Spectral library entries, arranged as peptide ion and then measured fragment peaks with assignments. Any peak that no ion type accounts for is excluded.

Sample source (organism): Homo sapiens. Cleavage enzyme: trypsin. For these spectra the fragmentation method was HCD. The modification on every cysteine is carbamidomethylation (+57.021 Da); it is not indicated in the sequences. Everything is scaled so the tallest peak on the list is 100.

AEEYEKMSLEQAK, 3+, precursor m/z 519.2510
129.103 42 y1-H2O
130.087 8 y1-NH3
136.076 15 immonium Y
147.113 13 y1
173.093 100 a2
201.088 60 b2
201.124 4 y2-NH3
218.151 16 y2
240.135 21 int(EK-H2O)
241.082 5 int(EE-H2O)
258.146 6 int(EK)
259.093 5 int(EE)
265.119 25 int(EY-CO)
275.104 8 int(EY-H2O)
293.114 14 int(EY)
328.200 7 y3-H2O
329.183 11 y3-NH3
330.131 5 b3
346.210 12 y3
457.241 7 y4-H2O
459.244 3 y8-NH3^2+
467.757 14 y8^2+
475.253 21 y4
523.273 12 y9-H2O^2+
532.283 10 y9^2+
605.292 3 y10-NH3^2+
613.810 29 y10^2+
669.326 45 y11-H2O^2+
675.370 55 y6
678.331 48 y11^2+
733.846 14 y12-H2O^2+
742.851 14 y12^2+
788.402 6 y7-H2O
806.410 53 y7
934.504 22 y8
1063.549 11 y9
Confidence: very high